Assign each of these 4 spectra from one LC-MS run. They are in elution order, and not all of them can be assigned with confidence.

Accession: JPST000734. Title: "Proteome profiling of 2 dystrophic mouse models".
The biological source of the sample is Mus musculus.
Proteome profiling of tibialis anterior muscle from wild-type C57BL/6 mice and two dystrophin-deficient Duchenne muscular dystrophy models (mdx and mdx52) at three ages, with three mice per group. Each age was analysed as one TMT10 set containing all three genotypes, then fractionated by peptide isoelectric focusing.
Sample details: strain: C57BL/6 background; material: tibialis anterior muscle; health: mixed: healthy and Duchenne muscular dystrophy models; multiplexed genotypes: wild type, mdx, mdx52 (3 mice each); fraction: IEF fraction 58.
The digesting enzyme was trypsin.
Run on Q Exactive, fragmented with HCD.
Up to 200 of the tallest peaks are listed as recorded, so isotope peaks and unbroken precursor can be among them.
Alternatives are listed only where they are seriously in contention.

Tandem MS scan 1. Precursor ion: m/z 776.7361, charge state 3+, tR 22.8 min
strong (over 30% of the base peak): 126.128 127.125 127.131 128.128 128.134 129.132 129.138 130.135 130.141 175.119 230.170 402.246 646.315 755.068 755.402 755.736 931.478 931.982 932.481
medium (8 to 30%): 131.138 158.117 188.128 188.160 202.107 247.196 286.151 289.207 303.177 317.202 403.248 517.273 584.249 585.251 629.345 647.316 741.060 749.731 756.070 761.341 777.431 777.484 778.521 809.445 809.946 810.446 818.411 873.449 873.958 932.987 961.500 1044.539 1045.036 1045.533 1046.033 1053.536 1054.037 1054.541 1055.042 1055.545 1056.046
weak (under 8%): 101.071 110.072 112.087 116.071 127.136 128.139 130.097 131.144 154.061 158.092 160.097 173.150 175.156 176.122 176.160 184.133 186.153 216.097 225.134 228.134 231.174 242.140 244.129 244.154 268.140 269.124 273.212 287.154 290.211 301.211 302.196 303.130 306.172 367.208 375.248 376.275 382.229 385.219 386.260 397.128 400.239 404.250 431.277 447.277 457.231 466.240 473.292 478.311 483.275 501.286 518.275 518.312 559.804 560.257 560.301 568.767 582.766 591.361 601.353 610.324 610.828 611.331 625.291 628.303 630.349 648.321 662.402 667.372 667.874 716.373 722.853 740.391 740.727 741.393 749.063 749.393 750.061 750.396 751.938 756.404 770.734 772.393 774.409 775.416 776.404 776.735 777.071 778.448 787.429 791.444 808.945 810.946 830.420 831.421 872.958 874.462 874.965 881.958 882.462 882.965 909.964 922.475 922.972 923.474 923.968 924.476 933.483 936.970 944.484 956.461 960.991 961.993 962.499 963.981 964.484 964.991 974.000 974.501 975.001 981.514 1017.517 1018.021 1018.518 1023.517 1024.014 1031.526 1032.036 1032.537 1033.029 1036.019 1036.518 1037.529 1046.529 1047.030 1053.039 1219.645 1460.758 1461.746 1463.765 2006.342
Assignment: (+229.16)-SM(+15.99)TQSNTLTK(+229.16)DEDVQR selected as M+1
Reliability: secure
Molecular formula: C89[13C]8H165N25[15N]2O36S; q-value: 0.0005; Source protein: Serine/threonine-protein kinase MRCK beta (Cdc42bpb, Q7TT50); Location: 417-432; Precursor neutral mass: 2327.186 Da (M+1 peak); Order taken from the database: M2-T3, Q4-S5, N6-L8
Annotated peaks: y3 (402.246), precursor-CH4SO³⁺ M+1 (755.402), tag reporter (129.132), tag reporter (130.141), whole tag (230.170), y1 (175.119), tag reporter (128.134), tag reporter (128.128), precursor-CH4SO³⁺ M+2 (755.736), tag reporter (130.135), tag reporter (127.131), tag reporter (129.138), y5 (646.315), precursor-CH4SO³⁺ (755.068), tag reporter (126.128), tag reporter (127.125), tag reporter (131.138), a1 (289.207), y3 M+1 (403.248), precursor-CH4SO³⁺ M+3 (756.070), y4 (517.273), b1 (317.202), y5 M+1 (647.316), b4-CH4SO (629.345), y13-NH3²⁺ (873.449), y2-NH3 (286.151), y6 (761.341), y13-NH3²⁺ M+1 (873.958), y2 (303.177), y13²⁺ M+1 (882.462), y13²⁺ (881.958), b6-CH4SO (830.420), precursor³⁺ M+1 (776.735), whole tag M+1 (231.174), y1-NH3 (158.092), y13-NH3²⁺ M+2 (874.462), b2-CH4SO (400.239), y13²⁺ M+2 (882.965), b3-CH4SO (501.286), precursor³⁺ (776.404), b5-CH4SO (716.373), immonium R-NH3 (112.087), immonium Q (101.071), y4 M+1 (518.275), y7²⁺ (559.804), y8 (1219.645), b6-CH4SO M+1 (831.421), y7²⁺ M+1 (560.301), y13-H2O²⁺ (872.958), y11²⁺ (774.409), a1 M+1 (290.211), tag reporter (128.139), y1 M+1 (176.122), b4-CH4SO M+1 (630.349), y5-H2O (628.303), y3-NH3 (385.219), y8²⁺ M+1 (610.828), precursor³⁺ M+2 (777.071), y3 M+2 (404.250), tag reporter (127.136), y8²⁺ (610.324), y13-NH3²⁺ M+3 (874.965), tag reporter (131.144), y5 M+2 (648.321), int. SNT (303.130), y2-NH3 M+1 (287.154), y8²⁺ M+2 (611.331)

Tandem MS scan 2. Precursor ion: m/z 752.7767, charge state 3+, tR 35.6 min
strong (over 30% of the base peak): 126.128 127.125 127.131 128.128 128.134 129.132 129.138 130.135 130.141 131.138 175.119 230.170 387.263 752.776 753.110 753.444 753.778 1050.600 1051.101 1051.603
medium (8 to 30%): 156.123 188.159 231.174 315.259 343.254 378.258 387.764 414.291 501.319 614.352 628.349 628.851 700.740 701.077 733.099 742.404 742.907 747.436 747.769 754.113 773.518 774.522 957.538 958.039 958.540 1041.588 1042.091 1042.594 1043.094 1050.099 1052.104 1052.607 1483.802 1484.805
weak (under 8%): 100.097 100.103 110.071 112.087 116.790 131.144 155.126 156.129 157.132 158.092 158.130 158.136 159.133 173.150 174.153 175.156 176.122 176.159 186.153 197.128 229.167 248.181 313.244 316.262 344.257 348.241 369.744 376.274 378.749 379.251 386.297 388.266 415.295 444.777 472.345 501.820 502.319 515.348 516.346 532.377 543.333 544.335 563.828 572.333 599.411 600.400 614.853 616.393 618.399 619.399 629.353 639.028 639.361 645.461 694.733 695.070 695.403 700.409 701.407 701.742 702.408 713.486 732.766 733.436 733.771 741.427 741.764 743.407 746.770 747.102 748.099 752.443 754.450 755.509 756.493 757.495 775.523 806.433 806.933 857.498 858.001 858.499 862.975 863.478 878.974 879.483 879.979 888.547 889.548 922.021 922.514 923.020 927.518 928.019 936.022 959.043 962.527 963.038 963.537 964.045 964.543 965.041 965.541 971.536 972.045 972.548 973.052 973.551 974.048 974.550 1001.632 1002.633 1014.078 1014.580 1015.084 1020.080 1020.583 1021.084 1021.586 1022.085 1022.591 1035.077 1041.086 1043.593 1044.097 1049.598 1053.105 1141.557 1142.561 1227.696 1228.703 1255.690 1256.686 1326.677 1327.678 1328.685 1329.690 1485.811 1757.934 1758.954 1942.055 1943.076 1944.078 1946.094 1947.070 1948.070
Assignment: (+229.16)-IAEK(+229.16)D(-18.01)EEIDQLK(+229.16)R
Reliability: favoured
Not ruled out: (+229.16)-IAEK(+229.16)DE(-18.01)EIDQLK(+229.16)R, outside chance
The doubt is over which residue is modified.
Precursor neutral mass: 2255.308 Da
Annotated peaks for the first candidate: whole tag (230.170), precursor³⁺ M+1 (753.110), precursor³⁺ M+2 (753.444), tag reporter (126.128), tag reporter (129.138), tag reporter (127.131), tag reporter (128.134), tag reporter (129.132), tag reporter (127.125), tag reporter (128.128), tag reporter (130.141), precursor³⁺ (752.776), tag reporter (130.135), y4²⁺ (387.263), tag reporter (131.138), precursor³⁺ M+3 (753.778), y1 (175.119), y4²⁺ M+1 (387.764), y4 (773.518), b1 (343.254), a1 (315.259), b9²⁺ (742.404), b9²⁺ M+1 (742.907), precursor-NH3³⁺ M+1 (747.436), y4 M+1 (774.522), b9 M+1 (1484.805), y12²⁺ M+1 (958.039), y6²⁺ (501.319), whole tag M+1 (231.174), b9 (1483.802), precursor-NH3³⁺ M+2 (747.769), y12²⁺ (957.538), b2 (414.291), b7²⁺ M+1 (628.851), b7²⁺ (628.349), y12²⁺ M+2 (958.540), precursor-NH3³⁺ (747.102), y4-NH3 (756.493), b3 (543.333), y4-NH3²⁺ (378.749), y6²⁺ M+1 (501.820), b9 M+2 (1485.811), y4²⁺ M+2 (388.266), b9²⁺ M+2 (743.407), y10²⁺ M+1 (858.001), b1 M+1 (344.257), y6 (1001.632), y4-H2O (755.509), b10²⁺ M+1 (806.933), y12²⁺ M+3 (959.043), int. QLK(+229.16) (599.411), b7 (1255.690), y4-NH3²⁺ M+1 (379.251), y10²⁺ M+2 (858.499), y10²⁺ (857.498), b10²⁺ (806.433), precursor-H2O³⁺ (746.770), immonium R-NH3 (112.087), y4 M+2 (775.523), a7 (1227.696), b7²⁺ M+2 (629.353), y5 (888.547), y1-NH3 (158.092), y2 (532.377), y4-NH3 M+1 (757.495), b2 M+1 (415.295), y1 M+1 (176.122), b11²⁺ (862.975), b3 M+1 (544.335), y11²⁺ (922.021), a1 M+1 (316.262), y6 M+1 (1002.633), y5 M+1 (889.548), y6²⁺ M+2 (502.319), a7 M+1 (1228.703), precursor-NH3³⁺ M+3 (748.099), y5²⁺ (444.777), y3 (645.461), b7 M+1 (1256.686), tag reporter (131.144), b6²⁺ (563.828), b11²⁺ M+1 (863.478), a2 (386.297)

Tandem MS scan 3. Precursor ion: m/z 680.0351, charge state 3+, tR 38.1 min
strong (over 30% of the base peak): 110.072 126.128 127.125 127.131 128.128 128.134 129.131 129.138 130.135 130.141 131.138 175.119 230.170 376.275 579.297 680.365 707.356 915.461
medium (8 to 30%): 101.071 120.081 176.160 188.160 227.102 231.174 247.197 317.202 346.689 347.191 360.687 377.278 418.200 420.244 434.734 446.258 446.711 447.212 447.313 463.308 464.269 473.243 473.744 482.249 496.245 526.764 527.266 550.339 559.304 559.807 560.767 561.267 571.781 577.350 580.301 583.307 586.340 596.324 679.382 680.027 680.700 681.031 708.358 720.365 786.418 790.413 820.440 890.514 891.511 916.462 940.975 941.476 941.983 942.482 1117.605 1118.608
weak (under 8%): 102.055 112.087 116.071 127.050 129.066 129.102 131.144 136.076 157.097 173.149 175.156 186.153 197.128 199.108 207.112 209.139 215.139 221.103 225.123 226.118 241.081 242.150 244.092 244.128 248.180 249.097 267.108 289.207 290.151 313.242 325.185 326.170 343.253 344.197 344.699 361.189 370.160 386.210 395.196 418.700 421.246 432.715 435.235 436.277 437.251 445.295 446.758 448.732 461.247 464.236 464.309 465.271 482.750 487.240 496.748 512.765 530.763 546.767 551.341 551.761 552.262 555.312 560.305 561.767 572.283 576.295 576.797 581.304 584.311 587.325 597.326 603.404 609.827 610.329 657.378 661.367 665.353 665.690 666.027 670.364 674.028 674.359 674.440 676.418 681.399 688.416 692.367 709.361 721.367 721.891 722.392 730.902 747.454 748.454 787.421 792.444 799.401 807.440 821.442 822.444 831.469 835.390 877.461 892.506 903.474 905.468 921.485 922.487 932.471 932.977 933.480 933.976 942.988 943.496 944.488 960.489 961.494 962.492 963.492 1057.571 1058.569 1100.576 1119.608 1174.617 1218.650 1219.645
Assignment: (+229.16)-SFDQLTPEE(+14.02)SK(+229.16)ER
Reliability: uncertain
Not ruled out: (+229.16)-SFDQLTPEESK(+229.16)E(+14.02)R, uncertain
The doubt is over which residue is modified.
Source protein: Calumenin (Calu, O35887); Location: 60-72; Precursor neutral mass: 2037.083 Da
Annotated peaks for the first candidate: whole tag (230.170), tag reporter (130.141), tag reporter (129.131), tag reporter (129.138), b3 (579.297), tag reporter (128.134), tag reporter (126.128), tag reporter (127.131), tag reporter (127.125), tag reporter (128.128), tag reporter (130.135), b4 (707.356), tag reporter (131.138), y1 (175.119), b3 M+1 (580.301), y7 (1117.605), b4 M+1 (708.358), y7 M+1 (1118.608), y7²⁺ (559.304), b5 (820.440), b1 (317.202), b2 (464.269), y5²⁺ (446.258), y7²⁺ M+1 (559.807), y5 (891.511), immonium Q (101.071), immonium F (120.081), whole tag M+1 (231.174), y5²⁺ M+1 (446.758), int. PEE(+14.02)SK(+229.16)E (943.496), a1 (289.207), b5 M+1 (821.442), b6 (921.485), y10-NH3²⁺ (721.891), b3 M+2 (581.304), y7 M+2 (1119.608), y7²⁺ M+2 (560.305), y10-NH3²⁺ M+1 (722.392), a2 (436.277), immonium E (102.055), y8 (1218.650), a5 (792.444), y8²⁺ (609.827), y5-H2O²⁺ (437.251), y8²⁺ M+1 (610.329), b4 M+2 (709.361), b6-H2O (903.474), y7-NH3 (1100.576), tag reporter (131.144), b6 M+1 (922.487), immonium R-NH3 (112.087), b2 M+1 (465.271), int. PEE(+14.02) (370.160), precursor-H2O³⁺ M+1 (674.359), b5 M+2 (822.444), y8 M+1 (1219.645), precursor-H2O³⁺ (674.028)

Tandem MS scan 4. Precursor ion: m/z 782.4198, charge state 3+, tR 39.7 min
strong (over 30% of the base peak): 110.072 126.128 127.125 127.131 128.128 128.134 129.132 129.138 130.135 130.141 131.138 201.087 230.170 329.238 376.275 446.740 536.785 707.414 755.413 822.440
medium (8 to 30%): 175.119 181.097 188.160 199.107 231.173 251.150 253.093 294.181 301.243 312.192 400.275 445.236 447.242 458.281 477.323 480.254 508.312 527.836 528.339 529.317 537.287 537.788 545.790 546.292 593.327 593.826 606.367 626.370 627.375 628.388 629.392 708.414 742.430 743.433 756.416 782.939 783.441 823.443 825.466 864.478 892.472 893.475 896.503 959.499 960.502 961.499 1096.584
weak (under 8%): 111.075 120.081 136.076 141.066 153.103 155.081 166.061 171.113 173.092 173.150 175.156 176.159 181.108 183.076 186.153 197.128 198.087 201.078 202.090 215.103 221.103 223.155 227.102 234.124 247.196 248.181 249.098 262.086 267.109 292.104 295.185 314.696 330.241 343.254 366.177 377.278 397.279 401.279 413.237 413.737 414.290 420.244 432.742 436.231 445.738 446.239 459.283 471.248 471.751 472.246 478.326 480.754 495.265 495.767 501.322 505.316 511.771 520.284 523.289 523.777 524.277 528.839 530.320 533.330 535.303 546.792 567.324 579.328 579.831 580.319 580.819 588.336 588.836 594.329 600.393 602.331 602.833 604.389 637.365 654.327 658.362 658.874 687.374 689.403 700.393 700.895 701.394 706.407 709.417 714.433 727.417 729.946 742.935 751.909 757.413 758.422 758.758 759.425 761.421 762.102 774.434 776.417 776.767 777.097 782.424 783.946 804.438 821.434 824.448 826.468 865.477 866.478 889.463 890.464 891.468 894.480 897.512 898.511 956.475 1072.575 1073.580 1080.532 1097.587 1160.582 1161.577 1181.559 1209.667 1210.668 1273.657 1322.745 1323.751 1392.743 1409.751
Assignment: (+229.16)-VEAVNM(+15.99)AE(+14.02)GIIHDTETK(+229.16)
Reliability: probable
Molecular formula: C95[13C]8H171N23[15N]2O34S; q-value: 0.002; Source protein: Stress-70 protein, mitochondrial (Hspa9, P38647); Location: 579-595; Precursor neutral mass: 2344.238 Da; Order taken from the database: E8-G9
Annotated peaks: whole tag (230.170), immonium H (110.072), tag reporter (129.138), tag reporter (129.132), tag reporter (130.141), tag reporter (127.131), tag reporter (128.134), tag reporter (128.128), tag reporter (126.128), y4 (707.414), y5 (822.440), tag reporter (130.135), y1 (376.275), tag reporter (127.125), b1 (329.238), tag reporter (131.138), y2 (477.323), b3 (529.317), b7 (960.502), b5 (742.430), b4 (628.388), y6 (959.499), a1 (301.243), b2 (458.281), b6-CH4SO (825.466), b9-CH4SO (1096.584), b7-CH4SO (896.503), y4 M+1 (708.414), y5 M+1 (823.443), y3 (606.367), y6²⁺ (480.254), b7 M+1 (961.499), whole tag M+1 (231.173), b5 M+1 (743.433), b4 M+1 (629.392), y1 M+1 (377.278), b6 (889.463), int. IHD (366.177), b9-CH4SO M+1 (1097.587), y6²⁺ M+1 (480.754), precursor-H2O³⁺ (776.417), b7-CH4SO M+1 (897.512), b1 M+1 (330.241), precursor³⁺ (782.424), y4-H2O (689.403), y2 M+1 (478.326), y7 (1072.575), y7 M+1 (1073.580), y6-H2O²⁺ (471.248), a5 (714.433), b6 M+1 (890.464), b10-CH4SO (1209.667), b9 (1160.582), b2 M+1 (459.283), b3 M+1 (530.320), b6-CH4SO M+1 (826.468), a4 (600.393), y4 M+2 (709.417), a3 (501.322), b6 M+2 (891.468), y5-H2O (804.438), immonium H M+1 (111.075), y6-H2O²⁺ M+1 (471.751), b11-CH4SO (1322.745), b10-CH4SO M+1 (1210.668), y5 M+2 (824.448), b7-CH4SO M+2 (898.511), b9 M+1 (1161.577), b11-CH4SO M+1 (1323.751), b10 (1273.657)